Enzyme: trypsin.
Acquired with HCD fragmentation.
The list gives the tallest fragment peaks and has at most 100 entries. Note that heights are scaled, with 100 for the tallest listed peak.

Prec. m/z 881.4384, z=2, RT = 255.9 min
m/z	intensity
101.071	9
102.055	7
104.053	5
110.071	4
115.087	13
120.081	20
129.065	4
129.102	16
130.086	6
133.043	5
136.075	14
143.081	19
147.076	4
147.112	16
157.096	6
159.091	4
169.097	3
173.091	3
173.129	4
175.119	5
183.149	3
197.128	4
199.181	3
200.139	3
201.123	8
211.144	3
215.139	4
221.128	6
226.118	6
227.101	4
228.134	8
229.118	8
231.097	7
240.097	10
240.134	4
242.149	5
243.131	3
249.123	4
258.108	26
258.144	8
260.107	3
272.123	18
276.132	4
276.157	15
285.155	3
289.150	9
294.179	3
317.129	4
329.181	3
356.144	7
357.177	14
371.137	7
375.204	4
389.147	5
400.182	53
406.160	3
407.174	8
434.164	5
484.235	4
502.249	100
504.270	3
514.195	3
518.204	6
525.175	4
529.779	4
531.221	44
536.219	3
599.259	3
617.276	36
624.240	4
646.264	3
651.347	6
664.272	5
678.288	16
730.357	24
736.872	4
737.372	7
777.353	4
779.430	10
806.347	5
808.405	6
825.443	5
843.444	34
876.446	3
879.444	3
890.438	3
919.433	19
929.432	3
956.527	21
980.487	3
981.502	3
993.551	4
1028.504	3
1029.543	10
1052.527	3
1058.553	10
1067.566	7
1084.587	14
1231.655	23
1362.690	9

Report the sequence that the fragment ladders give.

The precursor m/z of 881.4384 at charge 2+ translates to a neutral mass of 1760.862 Da.

From the C-terminus, the y series, with water plus one proton (19.018) as its origin:
y1 147.112: +128.094 = K
y2 276.157: +129.045 = E
y4 502.249: +226.092 = a gap, perhaps E + P
y5 617.276: +115.027 = D
y6 730.357: +113.081 = L/I
y7 843.444: +113.087 = L/I
y8 956.527: +113.083 = L/I
y9 1084.587: +128.060 = Q
y10 1231.655: +147.068 = F
y11 1362.690: +131.035 = M
From: last y ion; to: whole peptide (MH+); difference: 399.18 = a gap, left open

b-ion ladder, read starting at the N-terminus, from a single proton (1.007):
b? 143.081: +142.074 = a gap consistent with A + A
b? 272.123: +129.042 = E
b? 400.182: +128.059 = Q
b? 531.221: +131.039 = M
b? 678.288: +147.067 = F
b? 806.347: +128.059 = Q
b? 919.433: +113.086 = L/I

From these steps alone: {142.074}EQMFQLLLD{226.092}EK. Any L could be I.

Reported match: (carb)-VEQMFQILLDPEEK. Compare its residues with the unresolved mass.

(carb)-V weighs 142.074, for the gap of 142.074.
PE weighs 226.095, for the gap of 226.092.
The whole peptide comes to 1760.865 Da, against 1760.862 measured.

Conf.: 0.99
Assignments: 101.071 -> Imm-Q; 102.055 -> Imm-E; 104.053 -> Imm-M; 115.087 -> a1; 120.081 -> Imm-F; 129.102 -> y1-H2O; 130.086 -> y1-NH3; 143.081 -> b1; 147.112 -> y1; 201.123 -> internal LD-CO; 227.101 -> internal PE; 229.118 -> internal LD; 240.097 -> internal EQ-H2O; 242.149 -> internal QI; 258.108 -> internal EQ; 258.144 -> y2-H2O; 260.107 -> internal QM; 272.123 -> b2; 276.132 -> internal FQ; 276.157 -> y2; 356.144 -> internal PEE; 371.137 -> internal EQM-H2O; 389.147 -> internal EQM; 400.182 -> b3; 407.174 -> internal QMF; 484.235 -> y4-H2O; 502.249 -> y4; 514.195 -> b4-NH3; 531.221 -> b4; 536.219 -> internal EQMF; 599.259 -> y5-H2O; 617.276 -> y5; 678.288 -> b5; 730.357 -> y6; 736.872 -> y12-H2O 2+; 737.372 -> y12-NH3 2+; 806.347 -> b6; 843.444 -> y7; 919.433 -> b7; 956.527 -> y8; 1067.566 -> y9-NH3; 1084.587 -> y9; 1231.655 -> y10; 1362.690 -> y11